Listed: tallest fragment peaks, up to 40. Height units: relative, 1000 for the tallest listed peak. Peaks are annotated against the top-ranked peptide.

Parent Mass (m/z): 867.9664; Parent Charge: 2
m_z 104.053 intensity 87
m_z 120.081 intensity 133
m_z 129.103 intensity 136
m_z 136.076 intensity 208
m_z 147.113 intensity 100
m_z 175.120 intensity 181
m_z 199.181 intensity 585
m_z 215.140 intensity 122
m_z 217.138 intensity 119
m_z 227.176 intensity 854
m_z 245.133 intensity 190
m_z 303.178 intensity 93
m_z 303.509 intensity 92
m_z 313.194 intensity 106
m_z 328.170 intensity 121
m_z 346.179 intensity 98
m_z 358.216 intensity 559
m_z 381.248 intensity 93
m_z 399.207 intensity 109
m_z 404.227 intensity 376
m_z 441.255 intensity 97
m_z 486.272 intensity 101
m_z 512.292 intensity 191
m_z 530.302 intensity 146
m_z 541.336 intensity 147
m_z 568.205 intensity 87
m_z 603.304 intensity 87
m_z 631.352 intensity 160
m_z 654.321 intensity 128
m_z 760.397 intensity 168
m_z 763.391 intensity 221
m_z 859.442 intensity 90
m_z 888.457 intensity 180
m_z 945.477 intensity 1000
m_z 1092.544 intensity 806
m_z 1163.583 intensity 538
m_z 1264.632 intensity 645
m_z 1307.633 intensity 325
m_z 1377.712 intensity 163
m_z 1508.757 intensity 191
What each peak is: {"y8": 945.477, "b2": 227.176, "y9": 1092.544, "y11": 1264.632, "a2": 199.181, "b3": 358.216, "y10": 1163.583, "y3": 404.227, "y13": 1508.757, "internal IM": 245.133, "y1": 175.120, "y7": 888.457, "y6": 760.397, "y12": 1377.712, "y5": 631.352, "immonium F": 120.081, "internal LT": 215.140, "internal MLT-H2O": 328.170, "internal IM-CO": 217.138, "internal MLT": 346.179, "y2": 303.178, "immonium M": 104.053}
Candidates:
  IIMLTAFGQENITQR | 0.99
Chemical formula: C76H127N21O23S
Monoisotopic mass: 1733.9134 Da
Mass error: +2.8 ppm
Intensity explained: 75%
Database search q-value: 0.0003
Neutral mass: 1733.918 Da
Stretches of unproven order: N11-I12

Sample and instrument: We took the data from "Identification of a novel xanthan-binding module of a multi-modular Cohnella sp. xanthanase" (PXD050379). The sample was taken from Cohnella sp. Recorded for this sample: strain: 56 VKM B-36720; genome: JAZDQE000000000; material: culture supernatant (secretome); extract: in-gel tryptic digest. Digestion protease: trypsin. Run on Q Exactive HF, fragmented with HCD.